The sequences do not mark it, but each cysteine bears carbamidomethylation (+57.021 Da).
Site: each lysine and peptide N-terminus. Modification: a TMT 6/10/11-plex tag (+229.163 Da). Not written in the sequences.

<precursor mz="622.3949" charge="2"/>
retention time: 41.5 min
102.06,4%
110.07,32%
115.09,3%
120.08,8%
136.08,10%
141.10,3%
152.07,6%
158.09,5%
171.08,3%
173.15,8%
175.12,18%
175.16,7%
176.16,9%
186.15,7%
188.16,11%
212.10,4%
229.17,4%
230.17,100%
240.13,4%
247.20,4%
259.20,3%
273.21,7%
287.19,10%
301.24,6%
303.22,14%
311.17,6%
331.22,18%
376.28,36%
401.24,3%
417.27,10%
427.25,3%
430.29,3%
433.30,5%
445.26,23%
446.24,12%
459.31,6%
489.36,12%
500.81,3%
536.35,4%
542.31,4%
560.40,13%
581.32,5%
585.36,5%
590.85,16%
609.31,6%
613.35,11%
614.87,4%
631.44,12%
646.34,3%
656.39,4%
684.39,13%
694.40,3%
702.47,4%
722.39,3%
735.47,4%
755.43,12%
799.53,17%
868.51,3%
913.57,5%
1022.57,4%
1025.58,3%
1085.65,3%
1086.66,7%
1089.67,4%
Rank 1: TNPAAALK
P(correct): 99%
Modifications: only the fixed ones
Chemical formula: C50[13C]8H100N12[15N]2O15
Theoretical neutral mass: 1242.7702 Da
Share of listed intensity explained: 55%
Backbone bonds with an ion: 7 of 7
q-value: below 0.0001
Stretches of unproven order: none
Annotation:
102.06,4% unassigned
110.07,32% unassigned
115.09,3% unassigned
120.08,8% unassigned
136.08,10% unassigned
141.10,3% unassigned
152.07,6% unassigned
158.09,5% unassigned
171.08,3% unassigned
173.15,8% unassigned
175.12,18% unassigned
175.16,7% unassigned
176.16,9% unassigned
186.15,7% unassigned
188.16,11% unassigned
212.10,4% unassigned
229.17,4% unassigned
230.17,100% tag ion
240.13,4% int. PAA
247.20,4% unassigned
259.20,3% unassigned
273.21,7% unassigned
287.19,10% unassigned
301.24,6% unassigned
303.22,14% a1
311.17,6% int. PAAA
331.22,18% b1
376.28,36% y1
401.24,3% unassigned
417.27,10% a2
427.25,3% b2-H2O
430.29,3% unassigned
433.30,5% unassigned
445.26,23% b2
446.24,12% unassigned
459.31,6% unassigned
489.36,12% y2
500.81,3% unassigned
536.35,4% unassigned
542.31,4% b3
560.40,13% y3
581.32,5% unassigned
585.36,5% a4
590.85,16% unassigned
609.31,6% unassigned
613.35,11% b4
614.87,4% unassigned
631.44,12% y4
646.34,3% unassigned
656.39,4% a5
684.39,13% b5
694.40,3% unassigned
702.47,4% y5
722.39,3% unassigned
735.47,4% unassigned
755.43,12% b6
799.53,17% y6
868.51,3% b7
913.57,5% y7
1022.57,4% unassigned
1025.58,3% unassigned
1085.65,3% unassigned
1086.66,7% unassigned
1089.67,4% unassigned

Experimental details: The sample analysed here came from Mus musculus. Sample conditions: material: skeletal muscle. Protein cleavage by trypsin. MS used: Q Exactive HF.